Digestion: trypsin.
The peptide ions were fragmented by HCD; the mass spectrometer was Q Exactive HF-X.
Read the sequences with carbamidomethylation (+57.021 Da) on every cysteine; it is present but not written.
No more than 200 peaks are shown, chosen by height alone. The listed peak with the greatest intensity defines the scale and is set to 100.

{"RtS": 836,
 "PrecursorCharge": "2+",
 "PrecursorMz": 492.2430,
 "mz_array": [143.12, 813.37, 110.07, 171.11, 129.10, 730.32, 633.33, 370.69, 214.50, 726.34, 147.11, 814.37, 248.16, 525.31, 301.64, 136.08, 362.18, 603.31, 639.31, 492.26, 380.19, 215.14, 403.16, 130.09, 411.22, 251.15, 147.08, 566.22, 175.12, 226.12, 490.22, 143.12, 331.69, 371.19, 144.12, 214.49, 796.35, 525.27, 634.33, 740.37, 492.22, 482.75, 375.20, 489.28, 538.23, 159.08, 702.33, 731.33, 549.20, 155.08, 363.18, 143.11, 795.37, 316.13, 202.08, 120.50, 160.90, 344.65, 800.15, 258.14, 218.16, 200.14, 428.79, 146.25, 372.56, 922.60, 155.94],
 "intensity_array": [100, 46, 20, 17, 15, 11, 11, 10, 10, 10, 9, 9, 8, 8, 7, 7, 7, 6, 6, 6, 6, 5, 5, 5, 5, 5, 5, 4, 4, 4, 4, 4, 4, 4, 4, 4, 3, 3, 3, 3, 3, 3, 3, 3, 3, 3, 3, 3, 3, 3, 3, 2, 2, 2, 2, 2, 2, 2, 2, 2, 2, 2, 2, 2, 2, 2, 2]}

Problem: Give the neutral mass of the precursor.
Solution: Result 982.471 Da; calc: (m/z − 1.00728) × 2.

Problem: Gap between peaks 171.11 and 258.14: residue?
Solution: Subtraction gives 87.03, which matches the residue mass of serine (S) (87.03).

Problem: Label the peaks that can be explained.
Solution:
147.11: y1+ +K
248.16: y2+ +T
411.22: y3+ +Y
525.27: y4+ +N
639.31: y5+ +N
726.34: y6+ +S
813.37: y7+ +S
171.11: b2+ +GI
258.14: b3+ +S
129.10: y1-H2O+
130.09: y1-NH3+
795.37: y7-H2O+
143.12: a2+
202.08: internal SN
316.13: internal SNN
403.16: internal SSNN
136.08: immonium Y
144.12: a2+ 13C
814.37: y7+ 13C

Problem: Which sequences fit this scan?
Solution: {"GISSNNYTK": "firm"}

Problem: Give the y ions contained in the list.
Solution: y1, y2, y3, y4, y5, y6 and y7.

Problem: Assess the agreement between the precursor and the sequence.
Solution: Against the calculated m/z of 492.2433, the error is -0.5 ppm.

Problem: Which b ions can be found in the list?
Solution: b2 and b3.

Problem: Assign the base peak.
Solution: You are looking at a2+ at m/z 143.12, which corresponds to the first 2 residues (GI), charge 1+, minus CO.